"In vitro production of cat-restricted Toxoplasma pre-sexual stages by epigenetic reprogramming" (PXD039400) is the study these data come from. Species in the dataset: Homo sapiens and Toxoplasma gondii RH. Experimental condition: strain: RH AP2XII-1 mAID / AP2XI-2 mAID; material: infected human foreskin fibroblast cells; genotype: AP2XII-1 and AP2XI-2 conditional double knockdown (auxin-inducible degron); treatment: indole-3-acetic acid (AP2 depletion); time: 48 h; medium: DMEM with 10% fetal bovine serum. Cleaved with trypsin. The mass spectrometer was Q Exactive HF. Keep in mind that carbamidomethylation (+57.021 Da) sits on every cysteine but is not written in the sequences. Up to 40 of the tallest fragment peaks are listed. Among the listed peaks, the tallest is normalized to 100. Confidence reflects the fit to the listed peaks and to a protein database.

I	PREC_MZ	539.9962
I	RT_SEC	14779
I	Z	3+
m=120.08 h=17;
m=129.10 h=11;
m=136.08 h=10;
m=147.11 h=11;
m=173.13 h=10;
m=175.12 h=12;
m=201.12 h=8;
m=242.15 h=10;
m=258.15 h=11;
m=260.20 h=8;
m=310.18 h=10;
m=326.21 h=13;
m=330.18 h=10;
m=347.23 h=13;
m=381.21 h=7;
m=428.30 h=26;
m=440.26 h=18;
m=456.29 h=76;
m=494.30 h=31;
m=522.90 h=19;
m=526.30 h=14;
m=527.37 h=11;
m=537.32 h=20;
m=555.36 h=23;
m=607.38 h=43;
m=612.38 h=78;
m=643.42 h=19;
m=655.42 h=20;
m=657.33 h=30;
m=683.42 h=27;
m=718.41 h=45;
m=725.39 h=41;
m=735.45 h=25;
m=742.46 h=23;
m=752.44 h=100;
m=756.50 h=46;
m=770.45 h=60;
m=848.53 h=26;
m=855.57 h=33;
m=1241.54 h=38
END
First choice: RLSVVGASLQLFSLK
Estimated confidence: confident, 99%
Calculated mass: 1616.9614 Da
Bonds covered: 11 of 14
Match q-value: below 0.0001
Residues the ladder does not order: R1-V4
Labelled peaks: 120.08 (imm(F)); 129.10 (y1-H2O); 147.11 (y1); 173.13 (internal LS-CO); 201.12 (internal LS); 242.15 (internal LQ); 260.20 (y2); 347.23 (y3); 428.30 (a4); 456.29 (b4); 494.30 (y4); 527.37 (a5); 555.36 (b5); 607.38 (y5); 612.38 (b6); 655.42 (a7); 683.42 (b7); 718.41 (y6-NH3); 735.45 (y6); 742.46 (a8); 752.44 (b8-H2O); 770.45 (b8); 848.53 (y7)